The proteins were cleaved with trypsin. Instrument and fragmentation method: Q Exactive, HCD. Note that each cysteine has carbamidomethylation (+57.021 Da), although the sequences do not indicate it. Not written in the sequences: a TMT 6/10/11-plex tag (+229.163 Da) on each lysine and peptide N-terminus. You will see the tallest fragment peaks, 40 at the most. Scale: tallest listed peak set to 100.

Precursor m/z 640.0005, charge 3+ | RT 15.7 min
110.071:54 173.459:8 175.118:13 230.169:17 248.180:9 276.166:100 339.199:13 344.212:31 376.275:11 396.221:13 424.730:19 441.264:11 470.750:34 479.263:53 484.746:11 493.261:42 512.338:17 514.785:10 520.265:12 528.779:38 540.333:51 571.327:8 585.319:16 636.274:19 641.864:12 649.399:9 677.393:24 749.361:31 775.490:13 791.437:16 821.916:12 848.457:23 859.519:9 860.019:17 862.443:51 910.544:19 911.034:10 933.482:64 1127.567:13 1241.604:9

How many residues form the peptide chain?
A total of 15 residues.

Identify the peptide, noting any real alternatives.
#1 NPVHNGHALLMNDTR | 99%

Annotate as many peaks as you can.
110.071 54 imm H
173.459 8 ?
175.118 13 y1
230.169 17 tag ion
248.180 9 ?
276.166 100 y2
339.199 13 b4++
344.212 31 b1
376.275 11 ?
396.221 13 b5++
424.730 19 b6++
441.264 11 b2
470.750 34 ?
479.263 53 ?
484.746 11 b7-NH3++
493.261 42 b7++
512.338 17 a3
514.785 10 ?
520.265 12 b8-NH3++
528.779 38 b8++
540.333 51 b3
571.327 8 ?
585.319 16 b9++
636.274 19 y5
641.864 12 b10++
649.399 9 a4
677.393 24 b4
749.361 31 y6
775.490 13 ?
791.437 16 b5
821.916 12 b13++
848.457 23 b6
859.519 9 ?
860.019 17 ?
862.443 51 y7
910.544 19 ?
911.034 10 ?
933.482 64 y8
1127.567 13 y10
1241.604 9 y11

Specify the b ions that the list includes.
b1, b2, b3, b4, b5, b6, b7, b8, b9, b10 and b13.

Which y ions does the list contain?
y1, y2, y5, y6, y7, y8, y10 and y11.

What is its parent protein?
ATP sulfurylase 2 (APS2, Q43870), residues 264 to 278 (other genes whose proteins hold it: 1).